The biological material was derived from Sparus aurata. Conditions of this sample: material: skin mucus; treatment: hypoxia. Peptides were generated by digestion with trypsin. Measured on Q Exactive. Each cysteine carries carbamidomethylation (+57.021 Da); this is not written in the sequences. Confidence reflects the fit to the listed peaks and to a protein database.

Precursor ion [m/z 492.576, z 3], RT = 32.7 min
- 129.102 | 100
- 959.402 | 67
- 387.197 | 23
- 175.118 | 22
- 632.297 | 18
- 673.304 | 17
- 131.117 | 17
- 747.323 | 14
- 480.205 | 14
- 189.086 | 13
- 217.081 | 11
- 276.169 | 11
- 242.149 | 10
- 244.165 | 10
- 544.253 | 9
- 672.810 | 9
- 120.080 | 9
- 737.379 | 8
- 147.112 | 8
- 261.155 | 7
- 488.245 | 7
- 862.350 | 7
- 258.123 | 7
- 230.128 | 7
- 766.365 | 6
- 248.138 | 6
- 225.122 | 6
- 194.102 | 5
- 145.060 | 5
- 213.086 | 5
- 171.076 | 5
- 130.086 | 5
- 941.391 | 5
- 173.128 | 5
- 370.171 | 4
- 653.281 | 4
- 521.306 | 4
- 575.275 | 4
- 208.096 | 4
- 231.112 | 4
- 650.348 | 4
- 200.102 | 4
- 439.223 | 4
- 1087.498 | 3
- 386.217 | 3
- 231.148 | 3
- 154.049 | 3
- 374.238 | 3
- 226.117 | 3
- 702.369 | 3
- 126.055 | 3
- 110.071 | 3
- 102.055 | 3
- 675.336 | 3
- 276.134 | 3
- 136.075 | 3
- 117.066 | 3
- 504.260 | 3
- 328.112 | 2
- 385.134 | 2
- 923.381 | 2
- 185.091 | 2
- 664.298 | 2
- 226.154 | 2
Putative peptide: IQFKPDDGSTPDR (confidence 0.99)
Molecular formula: C63H98N18O23
Matched intensity: 53%
Bonds covered: 10 of 12
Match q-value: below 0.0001
Protein's organism: Sparus aurata
Precursor neutral mass: 1474.706 Da
Order not shown by the fragments: I1-Q2, P11-D12
Fragment annotation:
| m/z | ion |
|---|---|
| 175.118 | y1 |
| 387.197 | y3 |
| 194.102 | y3(2+) |
| 488.245 | y4 |
| 575.275 | y5 |
| 632.297 | y6 |
| 747.323 | y7 |
| 862.350 | y8 |
| 959.402 | y9 |
| 480.205 | y9(2+) |
| 1087.498 | y10 |
| 544.253 | y10(2+) |
| 242.149 | b2 |
| 370.171 | y3-17 |
| 941.391 | y9-18 |
| 672.810 | y12-18(2+) |
| 673.304 | y12-17(2+) |
| 225.122 | b2-17 |
| 171.076 | int. ST-18 |
| 185.091 | int. PD-28 |
| 189.086 | int. ST |
| 213.086 | int. PD |
| 226.154 | int. KP |
| 248.138 | int. QF-28 |
| 276.134 | int. QF |
| 276.169 | int. FK |
| 328.112 | int. PDD |
| 385.134 | int. PDDG |
| 120.080 | F immonium |
Further peaks fit a co-eluting peptide: SGTSEFLNK, charge 2, m/z 491.75; its peaks: b2 145.060, y1 147.112, y2 261.155, y3 374.238, y4 521.306, y5 650.348, y6 737.379